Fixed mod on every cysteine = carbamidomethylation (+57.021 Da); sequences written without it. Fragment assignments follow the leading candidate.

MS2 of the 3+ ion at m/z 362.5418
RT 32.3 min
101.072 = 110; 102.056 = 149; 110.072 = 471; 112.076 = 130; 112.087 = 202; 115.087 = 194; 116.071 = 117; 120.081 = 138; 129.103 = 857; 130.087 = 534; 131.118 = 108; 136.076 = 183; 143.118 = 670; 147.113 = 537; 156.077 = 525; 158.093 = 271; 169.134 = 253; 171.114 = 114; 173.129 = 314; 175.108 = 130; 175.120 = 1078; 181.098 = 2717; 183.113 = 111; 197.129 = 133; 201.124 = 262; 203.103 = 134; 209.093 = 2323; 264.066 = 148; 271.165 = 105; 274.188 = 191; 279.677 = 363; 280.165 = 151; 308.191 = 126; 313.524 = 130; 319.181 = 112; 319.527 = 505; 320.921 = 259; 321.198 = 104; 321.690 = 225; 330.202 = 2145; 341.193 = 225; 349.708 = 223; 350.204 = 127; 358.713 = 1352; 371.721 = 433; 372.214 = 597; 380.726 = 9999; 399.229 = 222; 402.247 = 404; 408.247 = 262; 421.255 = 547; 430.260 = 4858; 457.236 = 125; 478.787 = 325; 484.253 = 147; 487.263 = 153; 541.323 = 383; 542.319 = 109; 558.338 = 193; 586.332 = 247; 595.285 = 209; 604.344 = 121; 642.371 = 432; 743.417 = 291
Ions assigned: y1 +R (175.120); y2 +V (274.188); y3 +Q (402.247); y4 2+ +R (279.677); y5 2+ +T (330.202); y6 2+ +T (380.726); y7 2+ +V (430.260); y8 2+ +P (478.787); y8 3+ (319.527); y1-NH3 (158.093); y4-NH3 (541.323); y4-NH3 2+ (271.165); y5-NH3 (642.371); y5-H2O 2+ (321.198); y5-NH3 2+ (321.690); y6-NH3 (743.417); y6-H2O 2+ (371.721); y6-NH3 2+ (372.214); y7-H2O 2+ (421.255); b2-H2O (209.093); a1 (102.056); PV-CO internal (169.134); VT-CO internal (173.129); TT-CO internal (175.108); VT-H2O internal (183.113); PV internal (197.129); VT internal (201.124); TT internal (203.103); TTRQ internal (487.263); imm Q (101.072); imm R-NH3 (112.087)
Top candidate: EPVTTRQVR
Certainty: 0.99
Other possibilities: none
Elemental formula: C45H80N16O15
Calculated monoisotopic mass: 1084.5989 Da
Share of listed intensity explained: 70%
From protein: Keratin, type I cytoskeletal 17 (KRT17, Q04695)
Taxon: Homo sapiens
Observed mass: 1084.604 Da

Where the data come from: In terms of species, the sample is from Homo sapiens. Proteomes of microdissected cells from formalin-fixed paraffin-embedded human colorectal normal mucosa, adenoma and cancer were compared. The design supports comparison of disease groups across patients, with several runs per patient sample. Conditions of this sample: material: colorectal tissue, microdissected cells (FFPE); clinical group: cancer. Protein cleavage by trypsin. Note that fragmentation was by HCD.